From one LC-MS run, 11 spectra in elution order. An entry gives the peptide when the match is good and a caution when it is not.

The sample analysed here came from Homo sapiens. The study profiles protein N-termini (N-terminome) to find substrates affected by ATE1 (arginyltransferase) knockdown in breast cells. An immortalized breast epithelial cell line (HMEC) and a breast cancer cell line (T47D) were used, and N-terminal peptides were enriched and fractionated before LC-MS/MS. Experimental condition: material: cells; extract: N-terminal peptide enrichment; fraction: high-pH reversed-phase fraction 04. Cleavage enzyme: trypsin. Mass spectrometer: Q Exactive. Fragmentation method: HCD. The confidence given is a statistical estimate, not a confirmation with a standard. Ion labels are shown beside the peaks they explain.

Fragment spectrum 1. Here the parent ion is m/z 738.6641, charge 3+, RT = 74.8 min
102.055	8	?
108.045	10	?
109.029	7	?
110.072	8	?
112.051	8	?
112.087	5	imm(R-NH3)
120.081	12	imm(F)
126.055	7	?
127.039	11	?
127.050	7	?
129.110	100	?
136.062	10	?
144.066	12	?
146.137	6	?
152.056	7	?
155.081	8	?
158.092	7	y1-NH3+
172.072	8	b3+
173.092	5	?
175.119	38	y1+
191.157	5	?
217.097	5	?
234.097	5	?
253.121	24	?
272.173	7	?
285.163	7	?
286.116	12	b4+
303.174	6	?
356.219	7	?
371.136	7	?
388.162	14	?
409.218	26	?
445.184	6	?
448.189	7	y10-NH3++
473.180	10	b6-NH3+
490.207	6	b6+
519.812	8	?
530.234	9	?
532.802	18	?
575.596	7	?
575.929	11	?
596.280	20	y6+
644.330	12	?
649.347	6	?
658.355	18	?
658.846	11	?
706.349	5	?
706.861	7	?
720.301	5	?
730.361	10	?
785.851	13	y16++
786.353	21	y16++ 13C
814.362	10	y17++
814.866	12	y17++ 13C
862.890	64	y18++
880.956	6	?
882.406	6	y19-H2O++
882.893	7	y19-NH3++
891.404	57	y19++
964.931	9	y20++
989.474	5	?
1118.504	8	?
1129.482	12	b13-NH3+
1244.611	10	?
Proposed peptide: GGGNFGPGPGSNFRGGSDGYGSGR
Conf.: 0.90
Modifications: none | Elemental formula: C92H132N32O33

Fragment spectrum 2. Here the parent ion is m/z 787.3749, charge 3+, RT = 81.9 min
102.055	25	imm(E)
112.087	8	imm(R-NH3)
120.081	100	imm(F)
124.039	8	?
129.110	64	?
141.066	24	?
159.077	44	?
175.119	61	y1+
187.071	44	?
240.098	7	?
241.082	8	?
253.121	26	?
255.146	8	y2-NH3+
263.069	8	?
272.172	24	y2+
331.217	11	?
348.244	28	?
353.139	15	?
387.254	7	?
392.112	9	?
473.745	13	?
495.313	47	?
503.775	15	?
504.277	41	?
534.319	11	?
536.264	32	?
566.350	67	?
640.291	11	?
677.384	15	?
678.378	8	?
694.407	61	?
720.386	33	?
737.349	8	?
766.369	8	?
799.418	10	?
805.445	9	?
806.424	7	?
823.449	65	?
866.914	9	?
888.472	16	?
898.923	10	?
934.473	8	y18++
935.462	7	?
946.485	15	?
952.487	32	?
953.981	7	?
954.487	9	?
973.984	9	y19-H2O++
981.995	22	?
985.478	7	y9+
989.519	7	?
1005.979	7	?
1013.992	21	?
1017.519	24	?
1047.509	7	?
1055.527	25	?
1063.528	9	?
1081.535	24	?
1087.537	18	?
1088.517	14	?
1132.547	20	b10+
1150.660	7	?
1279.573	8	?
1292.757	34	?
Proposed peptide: MDFPTISRSPSGPPAMDLEGPR at M+2
Conf.: 0.45

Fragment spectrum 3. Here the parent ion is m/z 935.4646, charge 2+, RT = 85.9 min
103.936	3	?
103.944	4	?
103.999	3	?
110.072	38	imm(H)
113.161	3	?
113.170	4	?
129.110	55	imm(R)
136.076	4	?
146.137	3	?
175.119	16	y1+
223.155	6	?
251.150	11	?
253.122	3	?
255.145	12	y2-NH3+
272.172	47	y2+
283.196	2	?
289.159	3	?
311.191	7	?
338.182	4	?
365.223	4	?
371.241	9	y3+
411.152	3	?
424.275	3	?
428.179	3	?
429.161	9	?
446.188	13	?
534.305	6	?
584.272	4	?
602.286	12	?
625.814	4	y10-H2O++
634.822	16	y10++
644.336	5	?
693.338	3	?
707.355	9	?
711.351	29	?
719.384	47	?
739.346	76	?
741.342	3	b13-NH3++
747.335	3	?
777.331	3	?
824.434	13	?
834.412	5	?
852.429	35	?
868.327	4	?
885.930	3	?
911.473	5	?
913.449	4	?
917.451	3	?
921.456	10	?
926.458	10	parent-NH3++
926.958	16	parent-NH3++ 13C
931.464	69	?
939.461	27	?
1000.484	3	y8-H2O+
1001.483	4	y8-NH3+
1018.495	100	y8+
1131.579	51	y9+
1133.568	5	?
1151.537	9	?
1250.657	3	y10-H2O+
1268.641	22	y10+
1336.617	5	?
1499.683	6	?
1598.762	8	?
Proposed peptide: EPSSSLHLEGWM[+15.9949]KVPR at M+1
Conf.: 0.40

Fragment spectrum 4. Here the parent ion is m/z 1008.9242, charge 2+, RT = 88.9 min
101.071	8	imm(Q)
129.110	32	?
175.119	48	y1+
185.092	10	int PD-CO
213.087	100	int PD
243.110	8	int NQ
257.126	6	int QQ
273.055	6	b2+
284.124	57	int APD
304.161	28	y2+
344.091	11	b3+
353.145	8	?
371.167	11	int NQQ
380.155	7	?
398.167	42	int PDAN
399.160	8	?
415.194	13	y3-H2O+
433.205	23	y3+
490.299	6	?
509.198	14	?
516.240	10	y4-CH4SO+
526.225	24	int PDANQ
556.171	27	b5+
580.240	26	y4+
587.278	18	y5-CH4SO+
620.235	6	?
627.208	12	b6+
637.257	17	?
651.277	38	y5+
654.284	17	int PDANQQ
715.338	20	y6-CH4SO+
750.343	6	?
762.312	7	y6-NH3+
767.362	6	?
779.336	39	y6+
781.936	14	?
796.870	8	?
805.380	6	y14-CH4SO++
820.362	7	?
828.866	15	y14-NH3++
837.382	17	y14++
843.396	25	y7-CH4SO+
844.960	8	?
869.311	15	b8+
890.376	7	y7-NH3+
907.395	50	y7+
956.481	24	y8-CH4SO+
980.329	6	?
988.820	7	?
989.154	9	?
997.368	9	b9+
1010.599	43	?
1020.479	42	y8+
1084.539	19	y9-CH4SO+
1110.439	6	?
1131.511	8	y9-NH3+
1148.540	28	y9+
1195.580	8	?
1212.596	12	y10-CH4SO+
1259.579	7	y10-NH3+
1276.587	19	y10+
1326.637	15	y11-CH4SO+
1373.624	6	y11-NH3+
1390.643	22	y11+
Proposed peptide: C[+39.9949]EAPDANQQLQQAM[+15.9949]EER
Conf.: 0.75

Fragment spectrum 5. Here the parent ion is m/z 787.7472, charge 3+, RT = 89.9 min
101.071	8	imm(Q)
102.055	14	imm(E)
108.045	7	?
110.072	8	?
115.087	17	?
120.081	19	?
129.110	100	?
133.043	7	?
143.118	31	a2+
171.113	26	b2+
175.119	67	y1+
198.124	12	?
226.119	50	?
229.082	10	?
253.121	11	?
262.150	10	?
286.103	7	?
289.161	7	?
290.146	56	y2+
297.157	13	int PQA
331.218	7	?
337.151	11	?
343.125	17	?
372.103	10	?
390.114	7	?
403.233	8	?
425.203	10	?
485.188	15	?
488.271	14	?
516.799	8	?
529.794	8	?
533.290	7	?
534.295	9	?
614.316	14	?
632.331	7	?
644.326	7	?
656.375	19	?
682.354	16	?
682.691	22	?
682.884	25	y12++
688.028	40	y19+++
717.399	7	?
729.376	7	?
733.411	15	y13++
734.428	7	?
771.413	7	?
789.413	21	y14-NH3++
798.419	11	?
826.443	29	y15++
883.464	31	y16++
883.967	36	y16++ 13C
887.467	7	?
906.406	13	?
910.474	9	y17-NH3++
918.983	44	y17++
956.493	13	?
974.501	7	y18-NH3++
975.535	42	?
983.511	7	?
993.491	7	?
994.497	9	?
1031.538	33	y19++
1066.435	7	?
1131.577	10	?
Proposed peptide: GLEPQANGETPQVAVIVRPDDR
Conf.: 0.90
Modifications: none | Elemental formula: C100H165N31O35

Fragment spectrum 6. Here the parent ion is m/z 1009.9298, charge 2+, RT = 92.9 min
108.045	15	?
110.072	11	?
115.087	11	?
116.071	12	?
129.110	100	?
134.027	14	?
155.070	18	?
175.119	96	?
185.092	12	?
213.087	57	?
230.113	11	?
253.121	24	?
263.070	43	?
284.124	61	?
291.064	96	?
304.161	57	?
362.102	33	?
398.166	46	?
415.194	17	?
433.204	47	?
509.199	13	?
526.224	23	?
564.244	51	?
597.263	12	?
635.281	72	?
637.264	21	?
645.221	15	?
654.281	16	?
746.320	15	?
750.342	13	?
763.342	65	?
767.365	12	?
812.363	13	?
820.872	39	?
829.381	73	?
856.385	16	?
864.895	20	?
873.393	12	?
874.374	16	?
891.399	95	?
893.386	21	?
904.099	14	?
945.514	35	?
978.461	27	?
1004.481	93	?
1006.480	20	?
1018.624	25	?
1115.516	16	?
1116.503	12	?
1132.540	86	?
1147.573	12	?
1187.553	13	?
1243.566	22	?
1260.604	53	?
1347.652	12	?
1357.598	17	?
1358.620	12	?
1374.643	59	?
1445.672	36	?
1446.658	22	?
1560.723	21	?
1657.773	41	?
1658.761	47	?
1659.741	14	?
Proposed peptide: unassigned

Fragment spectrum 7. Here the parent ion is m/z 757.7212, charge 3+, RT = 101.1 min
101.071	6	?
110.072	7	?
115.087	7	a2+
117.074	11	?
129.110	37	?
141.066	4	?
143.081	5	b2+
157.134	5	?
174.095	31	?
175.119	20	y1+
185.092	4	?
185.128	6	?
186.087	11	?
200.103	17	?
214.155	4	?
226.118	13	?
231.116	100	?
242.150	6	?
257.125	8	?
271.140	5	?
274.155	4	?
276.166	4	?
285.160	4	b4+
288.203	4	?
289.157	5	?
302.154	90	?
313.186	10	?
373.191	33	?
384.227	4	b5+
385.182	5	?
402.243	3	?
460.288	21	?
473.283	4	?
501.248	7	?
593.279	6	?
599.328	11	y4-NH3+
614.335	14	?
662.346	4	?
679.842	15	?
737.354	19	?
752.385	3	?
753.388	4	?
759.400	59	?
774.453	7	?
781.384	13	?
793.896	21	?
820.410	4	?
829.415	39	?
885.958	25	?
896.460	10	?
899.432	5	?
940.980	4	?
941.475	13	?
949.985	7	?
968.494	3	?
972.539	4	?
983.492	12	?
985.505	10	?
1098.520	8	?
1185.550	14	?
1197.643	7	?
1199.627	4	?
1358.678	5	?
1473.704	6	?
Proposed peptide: AAAAVSESWPELELAERERR at M+1
Conf.: 0.50
Lower-ranked matches: VMAAQVALRRQQAQEESEAR [0.15]
The fragments do not clearly separate these candidates.

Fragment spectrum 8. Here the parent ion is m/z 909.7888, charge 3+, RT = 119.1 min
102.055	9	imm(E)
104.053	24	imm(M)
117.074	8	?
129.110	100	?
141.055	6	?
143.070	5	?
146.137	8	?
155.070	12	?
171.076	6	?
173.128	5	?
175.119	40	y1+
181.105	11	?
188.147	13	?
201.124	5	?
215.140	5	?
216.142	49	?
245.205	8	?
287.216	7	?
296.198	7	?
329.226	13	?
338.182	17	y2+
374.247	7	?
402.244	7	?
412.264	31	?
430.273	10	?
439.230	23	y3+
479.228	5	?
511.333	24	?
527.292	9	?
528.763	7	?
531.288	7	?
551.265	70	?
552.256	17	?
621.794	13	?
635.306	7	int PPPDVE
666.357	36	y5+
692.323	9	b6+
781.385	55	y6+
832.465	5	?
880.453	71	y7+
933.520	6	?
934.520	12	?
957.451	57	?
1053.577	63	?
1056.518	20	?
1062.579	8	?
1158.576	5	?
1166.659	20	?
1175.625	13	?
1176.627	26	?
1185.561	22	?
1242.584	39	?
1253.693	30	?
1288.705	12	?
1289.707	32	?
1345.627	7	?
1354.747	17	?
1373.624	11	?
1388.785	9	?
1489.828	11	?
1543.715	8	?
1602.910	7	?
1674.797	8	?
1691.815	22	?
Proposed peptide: MSYGRPPPDVEGMTSLKVDNLTYR at M+1
Conf.: 0.90
Modifications: none | Elemental formula: C118H188N32O38S2

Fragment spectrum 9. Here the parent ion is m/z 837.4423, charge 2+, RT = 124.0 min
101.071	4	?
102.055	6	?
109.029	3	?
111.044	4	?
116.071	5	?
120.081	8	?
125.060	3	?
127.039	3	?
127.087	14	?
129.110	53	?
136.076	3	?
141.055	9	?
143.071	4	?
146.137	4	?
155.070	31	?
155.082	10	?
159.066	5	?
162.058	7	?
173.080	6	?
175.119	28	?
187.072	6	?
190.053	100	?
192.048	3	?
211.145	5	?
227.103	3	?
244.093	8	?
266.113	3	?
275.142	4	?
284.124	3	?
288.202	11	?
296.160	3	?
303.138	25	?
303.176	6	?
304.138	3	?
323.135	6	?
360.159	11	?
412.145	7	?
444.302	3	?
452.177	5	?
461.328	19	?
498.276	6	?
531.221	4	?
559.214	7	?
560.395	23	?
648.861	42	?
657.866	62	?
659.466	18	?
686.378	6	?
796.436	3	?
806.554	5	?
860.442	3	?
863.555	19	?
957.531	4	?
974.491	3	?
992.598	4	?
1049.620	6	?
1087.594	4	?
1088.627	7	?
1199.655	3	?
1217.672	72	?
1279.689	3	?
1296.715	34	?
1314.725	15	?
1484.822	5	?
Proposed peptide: unknown

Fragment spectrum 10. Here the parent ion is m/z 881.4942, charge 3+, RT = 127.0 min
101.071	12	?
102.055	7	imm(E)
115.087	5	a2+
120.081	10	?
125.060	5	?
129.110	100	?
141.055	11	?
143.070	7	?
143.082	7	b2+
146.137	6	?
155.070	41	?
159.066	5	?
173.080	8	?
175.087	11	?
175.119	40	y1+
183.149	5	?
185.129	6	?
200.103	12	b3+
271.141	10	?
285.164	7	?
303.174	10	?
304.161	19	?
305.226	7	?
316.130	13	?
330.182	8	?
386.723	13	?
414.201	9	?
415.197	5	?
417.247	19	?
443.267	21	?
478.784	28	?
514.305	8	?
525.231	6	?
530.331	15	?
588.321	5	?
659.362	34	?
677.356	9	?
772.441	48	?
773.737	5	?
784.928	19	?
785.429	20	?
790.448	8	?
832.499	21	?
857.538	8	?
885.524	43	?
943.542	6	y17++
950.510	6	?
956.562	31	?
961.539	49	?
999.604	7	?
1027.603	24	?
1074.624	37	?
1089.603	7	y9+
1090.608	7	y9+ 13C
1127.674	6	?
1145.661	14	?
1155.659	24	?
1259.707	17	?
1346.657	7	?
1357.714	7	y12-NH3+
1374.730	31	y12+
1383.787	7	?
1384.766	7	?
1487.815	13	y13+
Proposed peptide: AAGLAGSDLITALISPTTRGLREAMR at M+1
Conf.: 0.80

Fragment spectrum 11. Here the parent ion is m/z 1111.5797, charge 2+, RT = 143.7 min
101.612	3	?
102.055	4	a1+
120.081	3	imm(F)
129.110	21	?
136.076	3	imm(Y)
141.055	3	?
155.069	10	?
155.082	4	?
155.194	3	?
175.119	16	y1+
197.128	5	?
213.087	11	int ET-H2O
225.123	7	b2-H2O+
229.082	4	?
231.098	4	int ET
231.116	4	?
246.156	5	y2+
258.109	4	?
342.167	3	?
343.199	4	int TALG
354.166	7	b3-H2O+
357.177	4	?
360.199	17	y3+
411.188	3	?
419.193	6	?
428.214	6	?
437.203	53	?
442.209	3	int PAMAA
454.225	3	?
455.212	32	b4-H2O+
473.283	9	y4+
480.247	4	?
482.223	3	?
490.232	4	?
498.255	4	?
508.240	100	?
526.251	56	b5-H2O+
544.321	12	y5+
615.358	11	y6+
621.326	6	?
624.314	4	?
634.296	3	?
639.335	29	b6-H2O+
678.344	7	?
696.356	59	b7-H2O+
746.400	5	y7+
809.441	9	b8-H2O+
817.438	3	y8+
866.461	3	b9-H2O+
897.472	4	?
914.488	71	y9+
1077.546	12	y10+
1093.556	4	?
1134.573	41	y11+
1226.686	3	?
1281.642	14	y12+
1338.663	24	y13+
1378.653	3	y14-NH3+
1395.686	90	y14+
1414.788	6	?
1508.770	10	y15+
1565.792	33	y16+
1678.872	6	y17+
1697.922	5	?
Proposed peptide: ELETALGIGGFGYPAMAAINAR
Conf.: 0.90
Modifications: none | Elemental formula: C99H156N26O30S